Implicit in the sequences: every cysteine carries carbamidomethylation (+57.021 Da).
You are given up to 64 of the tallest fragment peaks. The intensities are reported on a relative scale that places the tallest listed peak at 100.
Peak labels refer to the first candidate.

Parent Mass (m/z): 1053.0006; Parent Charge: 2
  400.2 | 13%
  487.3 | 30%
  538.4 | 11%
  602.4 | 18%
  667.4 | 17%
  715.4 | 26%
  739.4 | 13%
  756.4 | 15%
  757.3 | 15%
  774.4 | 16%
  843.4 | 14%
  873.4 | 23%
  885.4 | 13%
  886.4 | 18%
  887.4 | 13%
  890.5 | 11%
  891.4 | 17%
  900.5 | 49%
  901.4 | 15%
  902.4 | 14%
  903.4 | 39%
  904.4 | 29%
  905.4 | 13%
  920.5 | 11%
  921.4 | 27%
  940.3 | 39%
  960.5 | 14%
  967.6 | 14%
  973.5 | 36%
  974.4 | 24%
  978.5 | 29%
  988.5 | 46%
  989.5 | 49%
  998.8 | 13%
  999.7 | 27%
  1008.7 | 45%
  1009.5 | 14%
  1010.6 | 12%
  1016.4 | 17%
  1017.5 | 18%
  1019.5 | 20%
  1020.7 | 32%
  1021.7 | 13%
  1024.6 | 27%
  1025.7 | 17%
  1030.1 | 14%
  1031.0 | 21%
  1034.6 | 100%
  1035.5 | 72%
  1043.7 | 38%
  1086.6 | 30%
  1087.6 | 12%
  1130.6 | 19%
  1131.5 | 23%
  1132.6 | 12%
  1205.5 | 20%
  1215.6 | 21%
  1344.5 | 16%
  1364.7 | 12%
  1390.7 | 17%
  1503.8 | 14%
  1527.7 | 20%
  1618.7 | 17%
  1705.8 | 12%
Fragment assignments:
- 400.2: y(3) +PQR
- 487.3: y(4) +S
- 602.4: y(5) +D
- 715.4: y(6) +L
- 843.4: y(7) +Q
- 900.5: y(8) +G
- 1086.6: y(9) +W
- 1215.6: y(10) +E
- 1344.5: y(11) +E
- 890.5: b(8)
- 1019.5: b(9) +E
- 1205.5: b(10) +W
- 1390.7: b(12) +GQ
- 1503.8: b(13) +L
- 1618.7: b(14) +D
- 1705.8: b(15) +S
- 873.4: b(8)-NH3
- 1043.7: p-H2O^2+
- 901.4: y(8) isotope
- 1087.6: y(9) isotope
Likeliest peptide: VAVDFTQEEWGQLDSPQR
Est. probability: 99%
PTMs: none | Chemical formula: C92H137N25O32 | Theoretical neutral mass: 2103.9861 Da | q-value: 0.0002 | Observed mass: 2103.987 Da | Specificity: one end was not made by the enzyme | Order taken from the database: V1-Q7, P16-R18

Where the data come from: Recorded for this sample: run type: standard; material: synthetic tryptic peptide pool. The measurements used Orbitrap Fusion ETD as the mass spectrometer and CID for fragmentation. Expect fragment mass errors of up to 0.5 m/z. Sample: chemically synthesised peptides.